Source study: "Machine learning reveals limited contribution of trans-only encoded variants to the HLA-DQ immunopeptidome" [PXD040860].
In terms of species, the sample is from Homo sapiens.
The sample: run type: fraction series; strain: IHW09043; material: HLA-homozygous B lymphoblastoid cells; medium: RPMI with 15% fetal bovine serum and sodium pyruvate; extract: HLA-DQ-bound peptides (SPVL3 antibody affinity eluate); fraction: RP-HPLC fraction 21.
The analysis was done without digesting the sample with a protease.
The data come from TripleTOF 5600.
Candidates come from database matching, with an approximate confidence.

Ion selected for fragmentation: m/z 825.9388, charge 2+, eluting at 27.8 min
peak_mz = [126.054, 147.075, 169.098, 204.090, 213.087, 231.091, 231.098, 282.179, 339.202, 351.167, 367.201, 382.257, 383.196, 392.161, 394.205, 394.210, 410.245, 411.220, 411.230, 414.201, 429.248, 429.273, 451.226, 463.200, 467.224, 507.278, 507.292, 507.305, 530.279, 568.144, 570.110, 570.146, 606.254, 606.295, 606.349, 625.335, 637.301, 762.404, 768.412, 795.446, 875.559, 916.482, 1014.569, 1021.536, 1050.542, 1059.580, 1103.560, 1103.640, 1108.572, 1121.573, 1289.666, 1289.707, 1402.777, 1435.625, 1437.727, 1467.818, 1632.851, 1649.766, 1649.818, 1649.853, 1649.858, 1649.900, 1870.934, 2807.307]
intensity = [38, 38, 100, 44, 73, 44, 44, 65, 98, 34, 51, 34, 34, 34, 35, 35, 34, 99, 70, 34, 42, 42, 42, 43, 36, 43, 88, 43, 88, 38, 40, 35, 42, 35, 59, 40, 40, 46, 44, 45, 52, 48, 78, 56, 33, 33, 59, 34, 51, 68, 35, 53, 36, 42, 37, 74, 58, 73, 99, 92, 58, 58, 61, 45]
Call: PAPQIVQAASSAPALET [0.99]
Modified residues: none
Chemical formula: C72H119N19O25
Calculated mass: 1649.8625 Da
Precursor mass error: +0.4 ppm
Explained intensity: 20%
Bond coverage: 8 of 16
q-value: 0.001
Taxon: Homo sapiens
Precursor neutral mass: 1649.863 Da
Order taken from the database: P1-A2, P3-Q4, Q7-S11, P13-A14, E16-T17
Annotation: [(530.279, "y5"), (169.098, "b2 +PA"), (394.210, "b4 +PQ"), (507.292, "b5 +I"), (606.349, "b6 +V"), (1050.542, "b11"), (1121.573, "b12 +A"), (1289.666, "b14 +PA"), (1402.777, "b15 +L"), (231.098, "y2-H2O"), (1103.560, "b12-H2O")]